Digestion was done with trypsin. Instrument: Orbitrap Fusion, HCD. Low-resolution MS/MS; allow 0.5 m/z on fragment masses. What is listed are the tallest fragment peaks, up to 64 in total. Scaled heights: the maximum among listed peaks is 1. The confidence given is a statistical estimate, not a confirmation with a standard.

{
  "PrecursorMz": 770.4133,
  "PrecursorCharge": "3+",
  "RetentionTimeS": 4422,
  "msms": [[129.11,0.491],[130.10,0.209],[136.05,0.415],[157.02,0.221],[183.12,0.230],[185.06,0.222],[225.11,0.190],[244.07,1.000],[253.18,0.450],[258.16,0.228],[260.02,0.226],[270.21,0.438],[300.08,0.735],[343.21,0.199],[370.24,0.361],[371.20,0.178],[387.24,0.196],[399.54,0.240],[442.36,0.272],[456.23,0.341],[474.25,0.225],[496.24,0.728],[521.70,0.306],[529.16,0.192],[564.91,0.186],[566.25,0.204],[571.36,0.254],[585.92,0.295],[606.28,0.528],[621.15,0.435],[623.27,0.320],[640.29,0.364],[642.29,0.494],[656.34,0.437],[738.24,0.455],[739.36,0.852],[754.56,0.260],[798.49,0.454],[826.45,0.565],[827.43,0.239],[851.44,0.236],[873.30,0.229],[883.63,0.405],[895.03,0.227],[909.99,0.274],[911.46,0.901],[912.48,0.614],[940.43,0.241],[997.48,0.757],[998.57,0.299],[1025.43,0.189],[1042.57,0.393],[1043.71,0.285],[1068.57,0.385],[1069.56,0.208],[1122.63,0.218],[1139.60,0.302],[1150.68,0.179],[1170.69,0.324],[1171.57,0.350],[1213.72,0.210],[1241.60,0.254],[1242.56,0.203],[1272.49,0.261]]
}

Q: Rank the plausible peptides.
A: LRPGFLGGIMQAAGNSPPAMVPK
ID confidence: very high

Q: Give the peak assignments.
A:
129.11	y1-H2O
136.05	b2++
244.07	y2
253.18	b2-NH3
270.21	b2
343.21	y3
370.24	y7++
456.23	y4-H2O or b9++
474.25	y4
521.70	b10++
571.36	b5
585.92	b11++
621.15	b12++
642.29	y6
739.36	y7
798.49	b8
826.45	y8
827.43	y8 isotope
911.46	b9
912.48	b9 isotope
940.43	y9
997.48	y10
998.57	y10 isotope
1042.57	b10
1043.71	b10 isotope
1068.57	y11
1069.56	y11 isotope
1139.60	y12
1170.69	b11
1241.60	b12
1242.56	b12 isotope

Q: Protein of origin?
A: Glutathione S-transferase kappa (gstk1.L, A0A1L8FIX2), residues 38 to 60.

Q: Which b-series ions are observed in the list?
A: b2, b5, b8, b9, b10, b11 and b12.